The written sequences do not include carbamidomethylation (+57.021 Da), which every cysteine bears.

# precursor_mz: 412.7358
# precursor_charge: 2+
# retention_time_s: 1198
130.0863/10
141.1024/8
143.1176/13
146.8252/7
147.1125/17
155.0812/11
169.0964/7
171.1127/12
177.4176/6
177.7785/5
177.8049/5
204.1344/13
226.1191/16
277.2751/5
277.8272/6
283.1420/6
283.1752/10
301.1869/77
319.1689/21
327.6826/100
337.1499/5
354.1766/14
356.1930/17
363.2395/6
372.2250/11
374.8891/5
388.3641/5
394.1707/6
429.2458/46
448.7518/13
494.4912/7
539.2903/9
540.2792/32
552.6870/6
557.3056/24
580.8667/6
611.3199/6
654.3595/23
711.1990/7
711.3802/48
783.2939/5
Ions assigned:
147.1125 → y_1 +K
204.1344 → y_2 +G
301.1869 → y_3 +P
372.2250 → y_4 +A
429.2458 → y_5 +G
557.3056 → y_6 +Q
654.3595 → y_7 +P
327.6826 → y_7 2+
711.3802 → y_8 +G
356.1930 → y_8 2+
171.1127 → b_2 +LG
130.0863 → y_1-NH3
283.1752 → y_3-H2O
540.2792 → y_6-NH3
319.1689 → y_7-NH3 2+
143.1176 → a_2
141.1024 → internal AP-CO
155.0812 → internal GP
169.0964 → internal AP
226.1191 → internal PQ
283.1420 → internal GPQ
354.1766 → internal PQGA
Candidates:
1) LGPQGAPGK [0.50]
2) IGPQGAPGK [0.50]
I/L variants: identical fragment masses.
Measured neutral mass: 823.457 Da

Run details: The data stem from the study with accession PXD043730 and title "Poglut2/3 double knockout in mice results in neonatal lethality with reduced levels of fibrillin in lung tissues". The specimen is from Mus musculus. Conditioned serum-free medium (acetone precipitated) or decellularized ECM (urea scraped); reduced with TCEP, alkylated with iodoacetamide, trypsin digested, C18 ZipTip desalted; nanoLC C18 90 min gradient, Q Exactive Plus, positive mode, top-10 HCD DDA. The digest was prepared with trypsin. Fragmented by HCD.